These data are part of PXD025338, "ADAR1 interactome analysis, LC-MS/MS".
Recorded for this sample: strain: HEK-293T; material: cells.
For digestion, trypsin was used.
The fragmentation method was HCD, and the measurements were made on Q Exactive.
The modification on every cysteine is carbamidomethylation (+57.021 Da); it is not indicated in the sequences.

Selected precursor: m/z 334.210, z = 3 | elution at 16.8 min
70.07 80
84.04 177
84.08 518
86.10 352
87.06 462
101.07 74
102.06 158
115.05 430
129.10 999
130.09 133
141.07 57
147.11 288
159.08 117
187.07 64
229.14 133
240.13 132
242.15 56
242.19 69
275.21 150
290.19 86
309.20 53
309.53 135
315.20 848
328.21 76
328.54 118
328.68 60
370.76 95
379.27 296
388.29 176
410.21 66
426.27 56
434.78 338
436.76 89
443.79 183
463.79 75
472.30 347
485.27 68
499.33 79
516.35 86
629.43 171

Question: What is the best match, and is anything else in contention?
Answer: GGEKLQIKK
Conf.: 99%

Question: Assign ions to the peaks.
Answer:
129.10	y1-H2O
315.20	y8(3+)
84.08	imm. K-NH3
87.06	a2
115.05	b2
86.10	imm. L/I
472.30	y8(2+)
434.78	y7-H2O(2+)
379.27	y6(2+)
147.11	y1
443.79	y7(2+)
84.04	imm. E-H2O
388.29	y3
629.43	y5
102.06	imm. E
275.21	y2
130.09	y1-NH3
328.54	precursor-NH3(3+)
159.08	internal-GE-CO
370.76	y6-NH3(2+)
516.35	y4
499.33	y4-NH3
328.21	precursor-H2O(3+)
463.79	y8-NH3(2+)
101.07	imm. Q
242.19	internal-KL
485.27	b5
187.07	internal-GE
242.15	internal-LQ